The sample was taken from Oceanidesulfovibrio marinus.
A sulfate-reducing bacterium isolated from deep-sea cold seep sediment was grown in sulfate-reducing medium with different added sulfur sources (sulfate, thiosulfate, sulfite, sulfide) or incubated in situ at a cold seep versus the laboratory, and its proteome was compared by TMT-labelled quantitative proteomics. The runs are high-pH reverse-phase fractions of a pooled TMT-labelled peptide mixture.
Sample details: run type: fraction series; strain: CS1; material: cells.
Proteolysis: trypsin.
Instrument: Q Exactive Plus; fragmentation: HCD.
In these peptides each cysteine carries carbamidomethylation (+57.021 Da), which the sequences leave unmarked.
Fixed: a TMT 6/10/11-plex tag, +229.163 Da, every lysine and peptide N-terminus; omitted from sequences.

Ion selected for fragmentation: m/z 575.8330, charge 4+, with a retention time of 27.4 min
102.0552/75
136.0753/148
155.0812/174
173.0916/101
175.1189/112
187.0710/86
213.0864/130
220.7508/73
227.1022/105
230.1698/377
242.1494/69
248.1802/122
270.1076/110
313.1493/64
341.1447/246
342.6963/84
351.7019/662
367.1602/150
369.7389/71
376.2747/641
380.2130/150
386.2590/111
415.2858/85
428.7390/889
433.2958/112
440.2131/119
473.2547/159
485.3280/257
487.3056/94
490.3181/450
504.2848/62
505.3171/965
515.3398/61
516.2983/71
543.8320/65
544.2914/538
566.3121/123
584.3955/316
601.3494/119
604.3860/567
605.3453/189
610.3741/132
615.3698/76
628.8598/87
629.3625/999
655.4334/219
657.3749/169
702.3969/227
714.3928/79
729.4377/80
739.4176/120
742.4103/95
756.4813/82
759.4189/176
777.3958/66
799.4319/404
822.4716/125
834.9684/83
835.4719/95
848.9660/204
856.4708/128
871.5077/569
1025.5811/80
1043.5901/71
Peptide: DQALGEGKPENVVEK
How sure: 0.99
Competing matches: none
Chemical formula: C92[13C]12H173N22[15N]3O32; Intensity explained: 47%; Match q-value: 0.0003; Protein match: Elongation factor Ts (tsf, A0A6P1ZKE4); Protein positions: 231-245; Organism: Oceanidesulfovibrio marinus; Observed mass: 2299.303 Da; Stretches of unproven order: D1-Q2, G7-K8, P9-E10
Peak assignments: 102.0552 -> immonium E, 230.1698 -> cleaved tag, 242.1494 -> internal-ALG, 341.1447 -> internal-PEN, 376.2747 -> y1, 440.2131 -> internal-PENV, 473.2547 -> b2, 487.3056 -> y2-H2O, 505.3171 -> y2, 516.2983 -> a3, 544.2914 -> b3, 601.3494 -> internal-GEGK, 604.3860 -> y3, 629.3625 -> b8++, 657.3749 -> b4, 714.3928 -> b5, 729.4377 -> y9++, 742.4103 -> b10++, 799.4319 -> b11++, 822.4716 -> y11++, 848.9660 -> b12++, 1025.5811 -> y7-H2O, 1043.5901 -> y7
Another precursor seems to contribute: GVVVATDPGPDGGK, 3+, precursor 576.33. Ions: 386.2590 -> b2, 433.2958 -> y2, 485.3280 -> b3, 490.3181 -> y3, 584.3955 -> b4, 605.3453 -> y4, 655.4334 -> b5, 702.3969 -> y5, 756.4813 -> b6, 759.4189 -> y6, 856.4708 -> y7, 871.5077 -> b7